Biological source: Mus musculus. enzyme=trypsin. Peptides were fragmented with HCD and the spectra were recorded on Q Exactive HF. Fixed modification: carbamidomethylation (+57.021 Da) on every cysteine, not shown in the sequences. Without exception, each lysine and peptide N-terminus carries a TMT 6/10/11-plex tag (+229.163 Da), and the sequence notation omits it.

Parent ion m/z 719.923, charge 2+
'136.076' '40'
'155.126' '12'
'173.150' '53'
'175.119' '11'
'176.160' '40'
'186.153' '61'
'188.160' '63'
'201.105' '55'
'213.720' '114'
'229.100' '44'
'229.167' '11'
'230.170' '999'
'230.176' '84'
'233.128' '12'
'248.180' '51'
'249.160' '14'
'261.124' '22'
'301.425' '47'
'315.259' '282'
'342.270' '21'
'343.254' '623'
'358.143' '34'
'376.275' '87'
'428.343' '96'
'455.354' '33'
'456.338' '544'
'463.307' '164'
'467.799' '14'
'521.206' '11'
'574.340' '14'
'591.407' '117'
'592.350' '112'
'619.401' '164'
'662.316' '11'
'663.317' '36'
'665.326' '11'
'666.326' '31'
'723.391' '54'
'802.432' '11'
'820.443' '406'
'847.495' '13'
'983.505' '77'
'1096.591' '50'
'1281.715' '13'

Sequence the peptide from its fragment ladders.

The precursor ion (m/z 719.923, charge 2+) has a neutral mass of 1437.831 Da.

Starting from water plus a proton (19.018), the y series reads from the C-terminus:
y1 376.275: +357.257 = K(+229.16)
y2 463.307: +87.032 = S
y3 592.350: +129.043 = E
y4 723.391: +131.041 = M
y5 820.443: +97.052 = P
y6 983.505: +163.062 = Y
y7 1096.591: +113.086 = L/I
Interval from the last y ion to the full peptide (MH+): 342.25 = L/I with the terminal +229.16

b series, N-terminal end first, starting from the mass of a proton (1.007):
b1 343.254: +342.247 = L/I with the terminal +229.16
b2 456.338: +113.084 = L/I
b3 619.401: +163.063 = Y
b5 847.495: +228.094 = a gap that could be D + L/I, or E + V, or M + P, or N + N
Last b ion to whole peptide (MH+, less water): 573.33 = residues left unassigned

The sequence assigned to this spectrum is LLYPMESK, and its computed mass is 1437.831 Da. The steps do not tell L from I, so the letters chosen there are not shown by the ladders.

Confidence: very strong, 99%
Peak annotations: Imm-Y = 136.076, int PM-CO = 201.105, int PM = 229.100, intact tag = 230.170, int YP-CO = 233.128, int YP = 261.124, a1 = 315.259, b1 = 343.254, int PME = 358.143, y1 = 376.275, a2 = 428.343, b2 = 456.338, y2 = 463.307, int YPME = 521.206, y3-H2O = 574.340, a3 = 591.407, y3 = 592.350, b3 = 619.401, y4 = 723.391, y5-H2O = 802.432, y5 = 820.443, b5 = 847.495, y6 = 983.505, y7 = 1096.591